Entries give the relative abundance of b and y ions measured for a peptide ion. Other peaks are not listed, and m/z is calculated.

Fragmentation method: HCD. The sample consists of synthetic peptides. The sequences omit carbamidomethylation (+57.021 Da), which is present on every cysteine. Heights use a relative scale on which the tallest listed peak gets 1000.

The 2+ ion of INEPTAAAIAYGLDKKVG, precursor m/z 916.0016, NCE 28
	(228.134,491) b2
	(303.203,158) y3
	(357.177,351) b3
	(431.298,228) y4
	(546.325,88) y5
	(626.314,88) b6
	(697.352,105) b7
	(716.430,193) y7
	(737.917,1000) y15(2+)
	(768.389,140) b8
	(802.438,158) y16(2+)
	(828.951,53) b16(2+)
	(859.460,193) y17(2+)
	(878.486,175) b17(2+)
	(879.493,193) y8
	(950.531,386) y9
	(1063.615,228) y10
	(1134.652,368) y11
	(1205.689,316) y12
	(1276.726,123) y13
	(1377.774,123) y14
	(1474.826,597) y15
	(1603.869,88) y16

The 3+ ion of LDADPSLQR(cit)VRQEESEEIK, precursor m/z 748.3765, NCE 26
	(229.118,330) b2
	(260.197,30) y2
	(300.155,100) b3
	(415.182,290) b4
	(512.235,10) b5
	(574.283,40) y9(2+)
	(605.314,10) y5
	(623.817,30) y10(2+)
	(702.360,30) y11(2+)
	(712.351,20) b7
	(766.389,70) y12(2+)
	(822.931,30) y13(2+)
	(866.447,60) y14(2+)
	(914.974,1000) y15(2+)
	(972.487,150) y16(2+)
	(992.466,20) b17(2+)
	(1008.006,290) y17(2+)
	(1065.519,140) y18(2+)

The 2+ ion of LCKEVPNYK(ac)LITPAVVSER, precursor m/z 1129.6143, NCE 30
	(175.119,80) y1
	(274.122,270) b2
	(391.194,90) y3
	(402.217,130) b3
	(490.262,100) y4
	(531.260,510) b4
	(589.330,20) y5
	(630.328,640) b5
	(727.381,10) b6
	(757.420,380) y7
	(814.954,110) y14(2+)
	(841.424,50) b7
	(858.468,330) y8
	(864.488,40) y15(2+)
	(971.552,230) y9
	(993.057,80) y17(2+)
	(1004.487,50) b8
	(1084.636,240) y10
	(1174.593,50) b9
	(1254.742,160) y11
	(1287.677,40) b10
	(1400.761,50) b11
	(1417.805,60) y12
	(1501.808,20) b12
	(1531.848,40) y13
	(1628.901,1000) y14
	(1727.969,70) y15
	(1857.012,20) y16

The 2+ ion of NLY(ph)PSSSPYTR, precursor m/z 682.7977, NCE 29
	(175.119,30) y1
	(228.134,270) b2
	(447.719,80) y8(2+)
	(471.164,160) b3
	(536.283,70) y4
	(569.234,60) y9(2+)
	(623.315,50) y5
	(625.776,10) y10(2+)
	(710.347,40) y6
	(797.379,50) y7
	(894.432,1000) y8
	(1137.461,230) y9

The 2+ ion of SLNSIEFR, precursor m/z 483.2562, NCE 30
	(175.119,90) y1
	(201.123,240) b2
	(315.166,40) b3
	(322.187,140) y2
	(402.198,20) b4
	(451.230,190) y3
	(564.314,160) y4
	(651.346,320) y5
	(765.389,1000) y6

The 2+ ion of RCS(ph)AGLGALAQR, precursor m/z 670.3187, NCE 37
	(175.119,1000) y1
	(303.178,60) y2
	(317.139,250) b2
	(374.215,130) y3
	(487.299,60) y4
	(558.336,110) y5
	(615.357,300) y6
	(728.441,120) y7
	(782.302,70) b7
	(785.463,310) y8
	(853.339,150) b8
	(856.500,610) y9
	(966.423,50) b9
	(1037.460,40) b10

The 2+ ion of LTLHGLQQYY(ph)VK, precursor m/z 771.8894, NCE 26
	(147.113,150) y1
	(215.139,40) b2
	(246.181,160) y2
	(446.256,10) b8(2+)
	(465.282,350) b4
	(489.211,180) y3
	(522.303,90) b5
	(527.788,40) b9(2+)
	(608.282,1000) y9(2+)
	(635.388,140) b6
	(649.302,240) b10(2+)
	(652.274,140) y4
	(664.824,570) y10(2+)
	(698.837,40) b11(2+)
	(715.347,260) y11(2+)
	(780.333,70) y5
	(908.391,60) y6
	(1021.475,130) y7
	(1054.568,160) b9
	(1078.497,750) y8
	(1215.556,180) y9
	(1297.598,180) b10
	(1328.640,40) y10
	(1396.666,140) b11

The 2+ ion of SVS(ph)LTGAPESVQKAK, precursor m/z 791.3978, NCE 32
	(147.113,50) y1
	(187.108,110) b2
	(218.150,100) y2
	(346.245,100) y3
	(354.106,80) b3
	(443.753,70) y8(2+)
	(474.303,120) y4
	(479.272,10) y9(2+)
	(558.306,50) y11(2+)
	(568.238,10) b5
	(573.372,50) y5
	(614.848,30) y12(2+)
	(660.404,110) y6
	(698.348,50) y13(2+)
	(789.446,30) y7
	(886.499,1000) y8
	(957.536,130) y9
	(1014.558,510) y10
	(1115.605,480) y11
	(1228.690,50) y12

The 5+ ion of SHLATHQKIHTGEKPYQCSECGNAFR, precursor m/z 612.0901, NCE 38
	(175.119,370) y1
	(225.098,1000) b2
	(322.187,250) y2
	(324.167,30) b6(2+)
	(338.182,350) b3
	(362.663,20) y6(2+)
	(388.196,20) b7(2+)
	(393.224,340) y3
	(409.219,110) b4
	(452.243,40) b8(2+)
	(480.916,40) b13(3+)
	(507.267,200) y4
	(510.267,70) b5
	(564.289,550) y5
	(577.315,30) b10(2+)
	(610.320,30) b16(3+)
	(627.839,30) b11(2+)
	(647.326,80) b6
	(720.871,90) b13(2+)
	(724.320,440) y6
	(775.385,30) b7
	(778.375,20) b20(3+)
	(784.918,30) b14(2+)
	(853.362,120) y7
	(903.480,30) b8
	(940.394,90) y8

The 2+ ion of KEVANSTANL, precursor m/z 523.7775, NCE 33
	(132.102,720) y1
	(246.145,920) y2
	(258.145,150) b2
	(271.650,60) b5(2+)
	(315.166,40) b6(2+)
	(317.182,110) y3
	(357.213,450) b3
	(365.690,30) b7(2+)
	(401.209,60) b8(2+)
	(418.230,30) y4
	(428.250,440) b4
	(458.230,10) b9(2+)
	(505.262,20) y5
	(542.293,370) b5
	(619.305,10) y6
	(629.325,380) b6
	(730.373,560) b7
	(801.410,1000) b8
	(915.453,600) b9

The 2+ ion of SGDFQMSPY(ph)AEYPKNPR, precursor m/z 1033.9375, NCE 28
	(260.088,160) b3
	(272.172,320) y2
	(386.215,170) y3
	(407.156,130) b4
	(535.215,210) b5
	(611.362,730) y5
	(657.798,260) y10(2+)
	(666.255,160) b6
	(701.314,70) y11(2+)
	(753.287,200) b7
	(766.834,80) y12(2+)
	(774.426,250) y6
	(830.863,30) y13(2+)
	(903.468,70) y7
	(904.397,120) y14(2+)
	(974.505,110) y8
	(1293.449,40) b11
	(1314.588,1000) y10
	(1401.620,620) y11
	(1456.513,30) b12
	(1532.660,190) y12

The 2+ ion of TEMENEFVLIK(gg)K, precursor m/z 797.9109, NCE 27
	(147.113,220) y1
	(231.098,1000) b2
	(362.138,250) b3
	(389.251,880) y2
	(491.181,150) b4
	(502.335,480) y3
	(615.419,740) y4
	(682.866,370) y10(2+)
	(714.487,550) y5
	(734.266,200) b6
	(747.387,120) y11(2+)
	(861.556,830) y6
	(881.335,120) b7
	(980.403,110) b8
	(990.598,360) y7
	(1093.487,110) b9
	(1104.641,680) y8
	(1206.571,120) b10
	(1233.684,560) y9
	(1364.724,460) y10

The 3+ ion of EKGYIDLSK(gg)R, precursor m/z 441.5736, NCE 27
	(175.119,90) y1
	(252.648,60) y3(2+)
	(258.145,40) b2
	(309.190,130) y4(2+)
	(315.166,20) b3
	(353.674,10) b6(2+)
	(366.704,30) y5(2+)
	(417.257,210) y2
	(423.246,20) y6(2+)
	(478.230,100) b4
	(504.289,1000) y3
	(504.777,20) y7(2+)
	(533.288,10) y8(2+)
	(591.314,40) b5
	(597.336,20) y9(2+)
	(617.373,330) y4
	(706.341,320) b6
	(732.400,310) y5
	(819.425,20) b7
	(845.484,20) y6